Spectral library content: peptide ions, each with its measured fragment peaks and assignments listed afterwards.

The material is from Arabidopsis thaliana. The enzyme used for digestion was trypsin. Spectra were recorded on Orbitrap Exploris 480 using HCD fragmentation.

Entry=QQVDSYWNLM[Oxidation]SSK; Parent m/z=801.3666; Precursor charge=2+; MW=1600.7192
m/e | Abund | assignment
120.081 | 283 | 
129.066 | 105 | 
129.102 | 447 | y1-H2O+
130.086 | 119 | y1-NH3+
136.075 | 262 | immonium Y
147.113 | 196 | y1+
175.118 | 564 | 
230.112 | 120 | 
232.141 | 90 | 
239.115 | 92 | b2-H2O+
240.097 | 261 | b2-NH3+
244.167 | 119 | 
266.151 | 104 | 
272.057 | 86 | 
283.177 | 218 | 
283.861 | 80 | 
286.143 | 74 | 
289.119 | 305 | 
314.258 | 74 | 
321.175 | 99 | y3+
367.078 | 83 | 
373.141 | 94 | 
396.169 | 73 | 
426.234 | 76 | 
427.218 | 76 | 
440.187 | 93 | 
457.207 | 147 | 
468.220 | 96 | y4+
526.263 | 121 | 
554.260 | 999 | 
629.329 | 87 | 
631.343 | 113 | y6-CH4SO+
686.350 | 81 | 
695.340 | 99 | y6+
696.329 | 93 | 
751.326 | 97 | 
758.456 | 206 | 
773.389 | 89 | 
783.413 | 122 | 
784.471 | 809 | 
785.449 | 641 | 
793.381 | 94 | 
881.425 | 102 | y7+
1044.502 | 106 | y8+
1066.597 | 89 | 
1067.521 | 101 | y9-CH4SO+
Estimated probability: 99%